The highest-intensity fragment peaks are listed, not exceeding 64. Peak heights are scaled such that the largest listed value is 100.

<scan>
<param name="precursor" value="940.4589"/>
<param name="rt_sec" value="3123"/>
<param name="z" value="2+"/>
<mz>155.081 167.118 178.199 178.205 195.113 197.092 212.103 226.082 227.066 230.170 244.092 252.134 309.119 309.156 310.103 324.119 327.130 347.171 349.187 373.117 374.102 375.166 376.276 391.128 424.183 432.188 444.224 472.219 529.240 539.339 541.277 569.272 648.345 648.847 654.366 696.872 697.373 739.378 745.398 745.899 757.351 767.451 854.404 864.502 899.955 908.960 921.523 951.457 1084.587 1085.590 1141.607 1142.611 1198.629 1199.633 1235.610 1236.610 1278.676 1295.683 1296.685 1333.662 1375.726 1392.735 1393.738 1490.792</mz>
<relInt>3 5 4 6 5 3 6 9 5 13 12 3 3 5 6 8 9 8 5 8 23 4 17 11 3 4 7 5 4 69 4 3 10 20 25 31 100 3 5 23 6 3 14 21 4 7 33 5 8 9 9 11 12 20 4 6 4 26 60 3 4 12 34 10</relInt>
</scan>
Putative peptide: QDM[Oxidation]PPPGGYGPIDYK[TMT6plex], very high, 99%
PTMs: oxidation on M3 and a TMT 6/10/11-plex tag on K15; Precursor error: +0.4 ppm; Taxon: Mus musculus; Observed mass: 1878.903 Da; Order not shown by the fragments: Q1-D2
Explained peaks: internal PG = 155.08; internal PP-CO = 167.12; internal PP = 195.11; internal PGG = 212.10; b2-H2O = 226.08; b2-NH3 = 227.07; cleaved tag = 230.17; b2 = 244.09; internal PPG = 252.13; internal PPGG = 309.16; b3-CH4SO = 327.13; internal PPPG = 349.19; b3-H2O = 373.12; b3-NH3 = 374.10; internal PGGY = 375.17; y1 = 376.28; b3 = 391.13; b4-CH4SO = 424.18; internal PGGYG = 432.19; internal PPGGY = 472.22; internal PPGGYG = 529.24; y2 = 539.34; internal PPPGGY = 569.27; y10^2 = 648.35; y3 = 654.37; y11^2 = 696.87; y12^2 = 745.40; y4 = 767.45; y5 = 864.50; y6 = 921.52; y7 = 1084.59; y7 iso1 = 1085.59; y8 = 1141.61; y8 iso1 = 1142.61; y9 = 1198.63; y10 = 1295.68; y11 = 1392.74

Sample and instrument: The sample was sourced from Mus musculus. Protein cleavage by trypsin. MS/MS on Orbitrap Fusion Lumos, fragmentation by HCD.